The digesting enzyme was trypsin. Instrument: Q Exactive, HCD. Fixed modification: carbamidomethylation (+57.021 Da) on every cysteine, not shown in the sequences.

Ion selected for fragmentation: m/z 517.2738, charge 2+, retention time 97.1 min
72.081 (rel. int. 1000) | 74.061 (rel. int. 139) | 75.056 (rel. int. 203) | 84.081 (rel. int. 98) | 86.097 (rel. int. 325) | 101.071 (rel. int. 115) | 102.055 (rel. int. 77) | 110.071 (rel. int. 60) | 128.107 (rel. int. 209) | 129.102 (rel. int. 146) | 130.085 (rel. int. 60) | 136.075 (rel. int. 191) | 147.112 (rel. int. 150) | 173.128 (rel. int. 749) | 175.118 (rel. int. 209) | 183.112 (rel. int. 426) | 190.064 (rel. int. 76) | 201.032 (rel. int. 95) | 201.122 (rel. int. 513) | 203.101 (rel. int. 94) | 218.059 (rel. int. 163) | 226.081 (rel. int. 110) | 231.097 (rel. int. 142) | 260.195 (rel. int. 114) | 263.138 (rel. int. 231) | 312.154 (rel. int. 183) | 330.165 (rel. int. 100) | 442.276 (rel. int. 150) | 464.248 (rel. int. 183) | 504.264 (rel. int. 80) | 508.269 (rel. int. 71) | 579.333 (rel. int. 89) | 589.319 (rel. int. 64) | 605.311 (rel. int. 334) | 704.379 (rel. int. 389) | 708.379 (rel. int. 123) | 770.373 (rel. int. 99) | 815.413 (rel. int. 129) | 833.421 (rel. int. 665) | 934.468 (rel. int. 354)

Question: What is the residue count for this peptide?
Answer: Its length is 9 residues.

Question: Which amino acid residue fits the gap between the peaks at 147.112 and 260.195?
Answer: Measured gap 113.083 versus residue mass 113.084: a match to leucine or isoleucine (L/I).

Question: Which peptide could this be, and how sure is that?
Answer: VTEVTDQ(+0.98)LK (near certain)

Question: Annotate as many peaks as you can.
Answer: immonium V 72.081 | a2 173.128 | y7 833.421 | b2 201.122 | b2-H2O 183.112 | y6 704.379 | y8 934.468 | y5 605.311 | immonium L/I 86.097 | b3-H2O 312.154 | y1 147.112 | y1-H2O 129.102 | internal TE 231.097 | immonium T 74.061 | y7-H2O 815.413 | y2 260.195 | b3 330.165 | immonium K-NH3 84.081 | internal TE-CO 203.101 | y4 504.264 | immonium E 102.055 | parent-H2O++ 508.269 | y1-NH3 130.085

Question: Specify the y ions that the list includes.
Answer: y1, y2, y4, y5, y6, y7 and y8.

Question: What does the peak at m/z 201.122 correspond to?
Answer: The peak at m/z 201.122 is assigned to b2, which represents the first 2 residues (VT), charge 1+.

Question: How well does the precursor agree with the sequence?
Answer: Against the calculated m/z of 517.2742, the error is -0.8 ppm.